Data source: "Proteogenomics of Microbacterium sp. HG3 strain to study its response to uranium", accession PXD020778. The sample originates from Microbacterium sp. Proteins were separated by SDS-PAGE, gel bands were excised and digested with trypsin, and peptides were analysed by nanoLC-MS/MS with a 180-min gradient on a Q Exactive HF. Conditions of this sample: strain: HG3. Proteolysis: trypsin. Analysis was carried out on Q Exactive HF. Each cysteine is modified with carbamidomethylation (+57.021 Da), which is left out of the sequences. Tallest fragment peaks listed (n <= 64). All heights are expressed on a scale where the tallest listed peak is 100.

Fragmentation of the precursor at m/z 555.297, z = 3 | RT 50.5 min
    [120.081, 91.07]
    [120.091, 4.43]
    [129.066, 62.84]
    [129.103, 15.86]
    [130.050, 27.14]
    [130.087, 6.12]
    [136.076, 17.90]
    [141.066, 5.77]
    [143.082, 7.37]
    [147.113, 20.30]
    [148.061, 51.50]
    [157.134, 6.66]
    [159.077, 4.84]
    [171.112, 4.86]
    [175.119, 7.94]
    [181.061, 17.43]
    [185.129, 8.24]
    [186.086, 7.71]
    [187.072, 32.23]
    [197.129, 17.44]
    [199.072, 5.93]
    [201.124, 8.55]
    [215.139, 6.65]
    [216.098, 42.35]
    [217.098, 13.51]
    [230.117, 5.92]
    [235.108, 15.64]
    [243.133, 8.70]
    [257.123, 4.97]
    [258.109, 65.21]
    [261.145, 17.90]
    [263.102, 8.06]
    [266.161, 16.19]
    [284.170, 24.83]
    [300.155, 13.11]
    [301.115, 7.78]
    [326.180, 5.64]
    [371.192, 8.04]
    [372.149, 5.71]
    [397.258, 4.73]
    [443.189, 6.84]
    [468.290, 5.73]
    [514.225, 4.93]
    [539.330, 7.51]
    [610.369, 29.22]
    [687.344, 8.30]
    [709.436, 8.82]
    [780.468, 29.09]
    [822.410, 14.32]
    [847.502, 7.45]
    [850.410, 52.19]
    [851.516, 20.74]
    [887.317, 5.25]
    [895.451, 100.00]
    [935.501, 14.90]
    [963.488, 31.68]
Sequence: AGELAGENAAAVAAALHK (secure, 99%)
Molecular formula: C71H118N22O24 | Calculated mass: 1662.8689 Da | Intensity explained: 34% | Protein: Cytidylate kinase (cmk, A0AAD3X681) | Location: 174-191 | Measured neutral mass: 1662.869 Da | Order taken from the database: A1-G2, A5-A9
Interpreted peaks:
129.066: b2+
129.103: y1-H2O+
130.087: y1-NH3+
147.113: y1+
230.117: a3+
257.123: internal NAA
258.109: b3+
266.161: y2-H2O+
284.170: y2+
300.155: internal GEL
301.115: internal GEN
371.192: b4+
372.149: internal AGEN
397.258: y3+
468.290: y4+
539.330: y5+
610.369: y6+
709.436: y7+
780.468: y8+
851.516: y9+
Another precursor seems to contribute: SQSLRDYLE, charge 2, m/z 555.78; its peaks: y1+ 148.061, b2+ 216.098, y2+ 261.145, b6+ 687.344, b7+ 850.410, y7+ 895.451, b8+ 963.488